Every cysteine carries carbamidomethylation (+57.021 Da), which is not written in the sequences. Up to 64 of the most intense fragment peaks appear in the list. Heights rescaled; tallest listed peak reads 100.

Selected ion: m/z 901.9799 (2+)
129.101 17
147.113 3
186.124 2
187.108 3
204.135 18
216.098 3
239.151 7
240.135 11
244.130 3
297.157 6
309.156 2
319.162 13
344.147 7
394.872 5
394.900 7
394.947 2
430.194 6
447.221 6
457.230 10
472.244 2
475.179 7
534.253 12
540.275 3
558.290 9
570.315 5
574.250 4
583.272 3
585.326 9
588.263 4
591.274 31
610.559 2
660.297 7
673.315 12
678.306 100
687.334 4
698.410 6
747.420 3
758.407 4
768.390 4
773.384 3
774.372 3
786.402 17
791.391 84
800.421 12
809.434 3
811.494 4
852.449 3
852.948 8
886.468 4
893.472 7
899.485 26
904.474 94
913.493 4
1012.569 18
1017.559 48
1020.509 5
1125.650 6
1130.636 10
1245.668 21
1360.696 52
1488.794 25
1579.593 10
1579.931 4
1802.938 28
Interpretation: VSQKDDLIIISGSQDGK (confidence 99%)
PTMs: none | Error: +1.7 ppm | From protein: DUF2156 domain-containing protein (FUT82_09750, A0A0B7GVK1) | Precursor neutral mass: 1801.945 Da | Order not fixed by the main ion series: none
Peaks accounted for:
678.31	y7
904.47	y9
791.39	y8
1360.70	y13
1017.56	y10
591.27	y6
899.49	b8
1488.79	y14
1245.67	y12
1012.57	b9
204.14	y2
129.10	y1-H2O
786.40	b7
319.16	y3
534.25	y5
800.42	b15++
673.32	b6
1130.64	y11
457.23	internal DDLI
558.29	b5
344.15	internal DDL
660.30	y7-H2O
893.47	parent-NH3++
430.19	y4-NH3
447.22	y4
297.16	b3-H2O
1125.65	b10
574.25	y6-NH3
758.41	a7
886.47	y9-H2O
768.39	b7-H2O
187.11	b2
216.10	internal SQ
852.45	y16++
773.38	y8-H2O
244.13	internal KD
147.11	y1
540.28	b5-H2O
186.12	y2-H2O
472.24	internal KDDL

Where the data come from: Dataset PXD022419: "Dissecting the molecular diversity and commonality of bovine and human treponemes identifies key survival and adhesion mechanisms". Conditions of this sample: organism: Treponema phagedenis; material: cell pellet. The protein sample was treated with trypsin for digestion. Spectra were acquired on Q Exactive.